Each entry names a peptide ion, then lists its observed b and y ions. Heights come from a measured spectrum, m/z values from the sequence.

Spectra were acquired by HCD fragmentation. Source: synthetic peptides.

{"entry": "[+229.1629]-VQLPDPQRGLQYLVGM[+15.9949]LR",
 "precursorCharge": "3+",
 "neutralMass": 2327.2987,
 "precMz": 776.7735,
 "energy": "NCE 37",
 "MZ": [175.119, 288.203, 329.239, 457.297, 570.381, 582.340, 731.422, 773.930, 782.461, 812.954, 867.476, 869.496, 919.030, 947.541, 1165.640],
 "relInt": [0.11, 0.03, 0.14, 0.23, 0.22, 0.02, 0.06, 0.48, 1.00, 0.06, 0.02, 0.06, 0.03, 0.05, 0.02],
 "ion": ["y1", "y2", "b1", "b2", "b3", "b8²⁺", "b11²⁺", "y13²⁺", "b5", "b12²⁺", "y7", "b13²⁺", "b14²⁺", "b15²⁺", "y10"]}

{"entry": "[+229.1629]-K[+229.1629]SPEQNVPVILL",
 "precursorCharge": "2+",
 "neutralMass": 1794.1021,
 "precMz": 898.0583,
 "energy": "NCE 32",
 "MZ": [245.186, 358.270, 554.391, 571.832, 587.428, 621.366, 669.893, 674.460, 719.427, 775.969, 832.511, 900.555, 1028.614, 1142.657, 1241.725],
 "relInt": [0.03, 0.01, 0.07, 0.52, 0.04, 1.00, 0.14, 0.04, 0.53, 0.21, 0.04, 0.02, 0.02, 0.09, 0.11],
 "ion": ["y2", "y3", "y5", "b6²⁺", "b1", "b7²⁺", "b8²⁺", "b2", "b9²⁺", "b10²⁺", "b11²⁺", "b4", "b5", "b6", "b7"]}

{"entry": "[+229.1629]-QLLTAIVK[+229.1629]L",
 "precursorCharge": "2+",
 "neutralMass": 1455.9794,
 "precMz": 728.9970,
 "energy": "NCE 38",
 "MZ": [358.229, 471.313, 489.360, 584.397, 588.428, 663.450, 685.445, 701.512, 756.482, 772.549, 869.566, 873.597, 968.634, 986.681, 1099.765],
 "relInt": [1.00, 0.73, 0.49, 0.66, 0.43, 0.38, 0.34, 0.23, 0.40, 0.29, 0.42, 0.51, 0.25, 0.34, 0.28],
 "ion": ["b1", "b2", "y2", "b3", "y3", "b8²⁺", "b4", "y4", "b5", "y5", "b6", "y6", "b7", "y7", "y8"]}

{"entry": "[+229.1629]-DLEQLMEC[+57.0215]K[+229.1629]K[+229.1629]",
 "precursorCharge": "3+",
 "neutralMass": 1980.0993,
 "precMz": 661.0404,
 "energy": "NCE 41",
 "MZ": [345.197, 367.270, 376.276, 447.286, 458.281, 511.807, 577.327, 587.324, 633.869, 697.899, 715.382, 733.534, 762.420, 803.423, 818.962, 828.466, 893.564, 959.507, 1022.607, 1088.550, 1153.647, 1248.580, 1394.790],
 "relInt": [1.00, 0.03, 0.48, 0.14, 0.34, 0.08, 0.11, 0.71, 0.10, 0.07, 0.76, 0.06, 0.07, 0.04, 0.09, 0.40, 0.11, 0.20, 0.13, 0.16, 0.14, 0.04, 0.02],
 "ion": ["b1", "y2²⁺", "y1", "y3²⁺", "b2", "y4²⁺", "y5²⁺", "b3", "y6²⁺", "y7²⁺", "b4", "y2", "y8²⁺", "b9²⁺", "y9²⁺", "b5", "y3", "b6", "y4", "b7", "y5", "b8", "y7"]}

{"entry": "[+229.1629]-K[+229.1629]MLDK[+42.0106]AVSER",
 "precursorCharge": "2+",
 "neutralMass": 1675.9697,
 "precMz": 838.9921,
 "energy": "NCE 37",
 "MZ": [175.119, 304.162, 391.194, 490.262, 558.846, 561.299, 587.428, 594.365, 643.899, 687.415, 718.469, 731.405, 751.936, 831.553, 946.580, 959.516, 1090.556, 1116.685, 1187.722, 1502.865],
 "relInt": [0.44, 0.05, 0.08, 0.06, 0.33, 0.11, 0.21, 0.41, 0.29, 0.09, 0.16, 1.00, 0.09, 0.07, 0.70, 0.11, 0.09, 0.12, 0.14, 0.15],
 "ion": ["y1", "y2", "y3", "y4", "b5²⁺", "y5", "b1", "b6²⁺", "b7²⁺", "b8²⁺", "b2", "y6", "b9²⁺", "b3", "b4", "y8", "y9", "b5", "b6", "b9"]}

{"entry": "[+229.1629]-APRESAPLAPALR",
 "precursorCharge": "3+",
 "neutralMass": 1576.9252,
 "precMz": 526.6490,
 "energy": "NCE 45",
 "MZ": [175.119, 228.650, 264.169, 277.684, 288.203, 301.207, 342.206, 359.240, 369.237, 385.722, 421.240, 448.272, 456.293, 469.766, 526.309, 527.330, 554.361, 561.827, 610.353, 639.370, 640.414, 645.872, 683.404, 702.414, 737.467, 770.436, 808.504, 841.473, 895.536, 938.526, 1024.579, 1051.610, 1122.647, 1219.700],
 "relInt": [1.00, 0.06, 0.01, 0.19, 0.07, 0.56, 0.14, 0.07, 0.02, 0.12, 0.29, 0.02, 0.43, 0.37, 0.49, 0.37, 0.01, 0.42, 0.07, 0.08, 0.22, 0.04, 0.01, 0.03, 0.47, 0.03, 0.09, 0.07, 0.13, 0.06, 0.13, 0.05, 0.08, 0.02],
 "ion": ["y1", "y4²⁺", "y5²⁺", "b3²⁺", "y2", "b1", "b4²⁺", "y3", "y7²⁺", "b5²⁺", "b6²⁺", "y9²⁺", "y4", "b7²⁺", "b8²⁺", "y5", "b3", "b9²⁺", "b10²⁺", "y12²⁺", "y6", "b11²⁺", "b4", "b12²⁺", "y7", "b5", "y8", "b6", "y9", "b7", "y10", "b8", "b9", "b10"]}

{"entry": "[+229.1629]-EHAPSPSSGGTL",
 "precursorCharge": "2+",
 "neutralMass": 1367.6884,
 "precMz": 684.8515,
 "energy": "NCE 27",
 "MZ": [233.150, 434.225, 468.243, 496.272, 511.759, 540.270, 567.309, 568.780, 618.309, 619.304, 751.394, 802.394, 873.431, 935.478, 1136.553],
 "relInt": [0.07, 0.06, 0.14, 0.12, 0.10, 0.20, 0.42, 0.41, 0.39, 1.00, 0.38, 0.19, 0.04, 0.09, 0.05],
 "ion": ["y2", "y5", "b7²⁺", "b2", "b8²⁺", "b9²⁺", "b3", "b10²⁺", "y7", "b11²⁺", "b5", "y9", "y10", "b7", "b10"]}

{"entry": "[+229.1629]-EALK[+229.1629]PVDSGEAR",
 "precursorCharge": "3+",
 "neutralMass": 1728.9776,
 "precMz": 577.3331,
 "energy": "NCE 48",
 "MZ": [175.119, 246.156, 359.213, 375.199, 430.250, 432.220, 450.800, 519.252, 543.334, 548.860, 606.374, 634.279, 649.890, 650.875, 678.400, 686.393, 733.348, 742.922, 830.400],
 "relInt": [0.68, 0.94, 0.59, 0.02, 0.65, 0.06, 0.38, 1.00, 0.35, 0.03, 0.17, 0.08, 0.04, 0.02, 0.03, 0.02, 0.03, 0.01, 0.26],
 "ion": ["y1", "y2", "b1", "y3", "b2", "y4", "b4²⁺", "y5", "b3", "b6²⁺", "b7²⁺", "y6", "b8²⁺", "y10²⁺", "b9²⁺", "y11²⁺", "y7", "b10²⁺", "y8"]}

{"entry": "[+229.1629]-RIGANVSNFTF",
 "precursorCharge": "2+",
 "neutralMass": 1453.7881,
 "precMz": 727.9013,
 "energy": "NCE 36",
 "MZ": [166.086, 267.134, 371.232, 386.271, 420.766, 464.282, 521.304, 594.838, 627.414, 645.362, 741.457, 840.525, 927.557, 1041.600, 1188.669],
 "relInt": [0.15, 0.18, 0.11, 0.05, 0.08, 0.30, 1.00, 0.25, 0.04, 0.14, 0.16, 0.07, 0.13, 0.50, 0.05],
 "ion": ["y1", "y2", "b5²⁺", "b1", "b6²⁺", "b7²⁺", "b8²⁺", "b9²⁺", "b4", "b10²⁺", "b5", "b6", "b7", "b8", "b9"]}

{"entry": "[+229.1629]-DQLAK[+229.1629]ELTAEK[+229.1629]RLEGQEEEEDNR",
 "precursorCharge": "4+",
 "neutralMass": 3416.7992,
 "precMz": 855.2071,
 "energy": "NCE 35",
 "MZ": [175.119, 289.162, 345.197, 404.189, 473.256, 507.821, 533.231, 572.342, 586.340, 620.980, 628.884, 657.377, 662.274, 679.408, 691.087, 759.050, 771.796, 779.448, 791.317, 876.504, 930.966, 944.830, 962.532, 1005.547, 1025.210, 1043.889, 1081.903, 1105.439, 1138.072],
 "relInt": [0.20, 1.00, 0.22, 0.06, 0.10, 0.04, 0.07, 0.09, 0.06, 0.02, 0.06, 0.05, 0.05, 0.03, 0.03, 0.02, 0.07, 0.05, 0.03, 0.03, 0.10, 0.02, 0.04, 0.03, 0.04, 0.26, 0.10, 0.05, 0.02],
 "ion": ["y1", "y2", "b1", "y3", "b2", "b5²⁺", "y4", "b6²⁺", "b3", "y13³⁺", "b7²⁺", "b4", "y5", "b8²⁺", "b12³⁺", "y17³⁺", "b14³⁺", "b10²⁺", "y6", "b17³⁺", "y13²⁺", "y20³⁺", "b19³⁺", "b20³⁺", "y22³⁺", "b21³⁺", "b22³⁺", "y9", "y17²⁺"]}